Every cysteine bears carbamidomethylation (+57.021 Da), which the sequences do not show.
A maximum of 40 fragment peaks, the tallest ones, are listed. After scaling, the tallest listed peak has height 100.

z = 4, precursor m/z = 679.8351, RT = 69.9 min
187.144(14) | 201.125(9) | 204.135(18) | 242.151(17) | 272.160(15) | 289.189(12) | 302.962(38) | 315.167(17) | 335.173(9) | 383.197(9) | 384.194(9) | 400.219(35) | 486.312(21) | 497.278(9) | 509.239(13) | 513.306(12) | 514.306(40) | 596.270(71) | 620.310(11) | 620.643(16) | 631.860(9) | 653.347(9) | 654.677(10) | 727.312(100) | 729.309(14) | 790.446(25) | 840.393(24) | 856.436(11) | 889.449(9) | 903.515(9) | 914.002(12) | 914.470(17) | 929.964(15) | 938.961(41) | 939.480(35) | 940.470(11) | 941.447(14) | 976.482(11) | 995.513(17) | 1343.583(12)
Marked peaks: {"204.14": "y2 +GK", "335.17": "y3 +M", "509.24": "y5 +SS", "596.27": "y6 +S", "727.31": "y7 +M", "840.39": "y8 +I", "941.45": "y9 +T", "1343.58": "y13", "315.17": "b3 +GKE", "889.45": "b8", "938.96": "b17++", "995.51": "b18++ +I", "929.96": "b17-H2O++"}
First choice: GKEVDNFVDKLKSEGETIMSSSMGK (0.90)
PTMs: none
Theoretical neutral mass: 2715.3095 Da
Error: +0.6 ppm
Intensity explained: 45%
Source protein: Coatomer subunit delta (ARCN1, P48444)
Protein positions: 232-256
Organism: Homo sapiens
Neutral mass: 2715.311 Da

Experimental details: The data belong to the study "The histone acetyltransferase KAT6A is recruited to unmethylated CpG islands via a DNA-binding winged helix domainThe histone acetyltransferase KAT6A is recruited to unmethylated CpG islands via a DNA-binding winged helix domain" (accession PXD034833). The biological material was derived from Homo sapiens. Experimental condition: strain: HEK293; material: cells; extract: FLAG immunoprecipitation. The peptides come from proteins digested with trypsin. Instrument: Q Exactive HF (fragmentation by HCD).